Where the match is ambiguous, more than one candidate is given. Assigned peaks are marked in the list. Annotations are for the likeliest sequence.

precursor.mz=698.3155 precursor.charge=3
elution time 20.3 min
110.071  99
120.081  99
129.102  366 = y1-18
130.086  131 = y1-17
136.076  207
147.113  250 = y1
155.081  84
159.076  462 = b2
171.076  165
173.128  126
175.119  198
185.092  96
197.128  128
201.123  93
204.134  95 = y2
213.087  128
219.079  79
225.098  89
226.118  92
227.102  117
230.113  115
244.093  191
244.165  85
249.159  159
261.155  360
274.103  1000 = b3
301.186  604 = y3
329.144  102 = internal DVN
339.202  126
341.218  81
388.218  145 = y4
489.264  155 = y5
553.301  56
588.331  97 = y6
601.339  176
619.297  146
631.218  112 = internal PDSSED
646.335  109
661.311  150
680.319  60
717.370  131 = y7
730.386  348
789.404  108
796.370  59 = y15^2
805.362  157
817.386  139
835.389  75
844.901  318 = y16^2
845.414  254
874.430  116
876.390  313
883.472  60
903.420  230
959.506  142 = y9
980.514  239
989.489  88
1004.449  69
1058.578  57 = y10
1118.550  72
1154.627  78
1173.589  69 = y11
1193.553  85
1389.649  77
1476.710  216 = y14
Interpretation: SADMPDSSEDVNKEVTSPGK
Conf.: confident
Mods: none; Molecular formula: C84H137N23O37S; Cleavages seen: 15 of 19; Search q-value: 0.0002; Protein: protein-serine/threonine phosphatase (552412, A0A7M7H266); Taxon: Apis mellifera; Order not shown by the fragments: S1-A2, S7-E9, N12-K13

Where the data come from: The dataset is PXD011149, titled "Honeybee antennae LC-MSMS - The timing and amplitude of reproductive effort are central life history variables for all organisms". In terms of species, the sample is from Apis mellifera. Digestion protease: trypsin. The instrument was Q Exactive.